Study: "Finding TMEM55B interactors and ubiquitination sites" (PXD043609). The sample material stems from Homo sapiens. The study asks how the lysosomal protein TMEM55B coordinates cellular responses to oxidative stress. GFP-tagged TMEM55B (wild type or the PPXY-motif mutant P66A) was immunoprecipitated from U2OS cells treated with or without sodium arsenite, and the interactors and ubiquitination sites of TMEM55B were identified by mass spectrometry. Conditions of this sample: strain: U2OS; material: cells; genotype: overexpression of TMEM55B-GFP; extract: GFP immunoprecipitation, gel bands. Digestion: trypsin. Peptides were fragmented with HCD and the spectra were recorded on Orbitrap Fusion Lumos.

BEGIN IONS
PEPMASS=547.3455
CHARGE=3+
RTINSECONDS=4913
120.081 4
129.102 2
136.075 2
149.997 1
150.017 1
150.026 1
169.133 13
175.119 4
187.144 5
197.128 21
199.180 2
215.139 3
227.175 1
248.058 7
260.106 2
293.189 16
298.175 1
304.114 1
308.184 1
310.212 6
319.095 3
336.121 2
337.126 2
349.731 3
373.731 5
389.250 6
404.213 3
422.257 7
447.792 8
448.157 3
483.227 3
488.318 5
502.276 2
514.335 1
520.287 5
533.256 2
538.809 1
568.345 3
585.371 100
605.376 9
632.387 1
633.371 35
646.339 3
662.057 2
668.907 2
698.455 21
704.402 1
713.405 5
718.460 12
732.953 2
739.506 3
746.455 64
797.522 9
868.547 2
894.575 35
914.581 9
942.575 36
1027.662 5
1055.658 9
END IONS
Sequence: RYISLLPVIPVTLR (confident)
Modified residues: none; Monoisotopic mass: 1639.0185 Da; Error: -2.3 ppm; Matched intensity: 89%; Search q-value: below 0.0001; Protein match: Sterol regulatory element-binding protein cleavage-activating protein (SCAP, Q12770); Protein's organism: Homo sapiens
Fragment ions: Imm-Y 136.075, internal PV-CO 169.133, y1 175.119, internal TL-CO 187.144, internal PV 197.128, internal LL-CO 199.180, internal TL 215.139, internal LL 227.175, y5^2+ 293.189, internal PVT 298.175, b5-H2O^2+ 308.184, internal LPV 310.212, y6^2+ 349.731, b6^2+ 373.731, y3 389.250, b7^2+ 422.257, y8^2+ 447.792, y4 488.318, b4-H2O 502.276, b4 520.287, y5-NH3 568.345, y5 585.371, a5 605.376, b5 633.371, y6 698.455, a6 718.460, b6 746.455, y7 797.522, y8 894.575, a8 914.581, b8 942.575, a9 1027.662, b9 1055.658